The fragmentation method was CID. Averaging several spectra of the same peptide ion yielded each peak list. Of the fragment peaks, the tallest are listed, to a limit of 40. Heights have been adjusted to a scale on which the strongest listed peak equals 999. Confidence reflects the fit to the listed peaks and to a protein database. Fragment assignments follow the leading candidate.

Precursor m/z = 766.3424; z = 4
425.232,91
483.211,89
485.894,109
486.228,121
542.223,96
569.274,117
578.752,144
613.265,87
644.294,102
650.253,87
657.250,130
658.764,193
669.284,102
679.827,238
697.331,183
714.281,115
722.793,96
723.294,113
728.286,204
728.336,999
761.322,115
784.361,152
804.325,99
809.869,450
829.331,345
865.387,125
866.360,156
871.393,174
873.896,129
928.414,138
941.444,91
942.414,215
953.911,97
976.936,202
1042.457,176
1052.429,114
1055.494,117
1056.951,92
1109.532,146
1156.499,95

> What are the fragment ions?
- y13 3+, 485.894
- y13 3+ isotope, 486.228
- y4, 542.223
- b4, 569.274
- b10 2+, 578.752
- y11 2+, 644.294
- b11-NH3 2+, 650.253
- y5, 657.250
- b11 2+, 658.764
- b5, 697.331
- b12-NH3 2+, 714.281
- b12 2+, 722.793
- b12 2+ isotope, 723.294
- y6, 728.286
- y13 2+, 728.336
- b6, 784.361
- b13 2+, 804.325
- y14 2+, 809.869
- y7, 829.331
- y15-NH3 2+, 865.387
- b7, 871.393
- y15 2+, 873.896
- b8, 928.414
- y8, 942.414
- y16 2+, 953.911
- b9, 1042.457
- b18-NH3 2+, 1052.429
- y9, 1055.494
- b10, 1156.499

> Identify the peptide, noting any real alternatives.
1. RPWEQSSGNNC[Carbamidomethyl]QYPATMLLTADHDDR (confidence 0.99)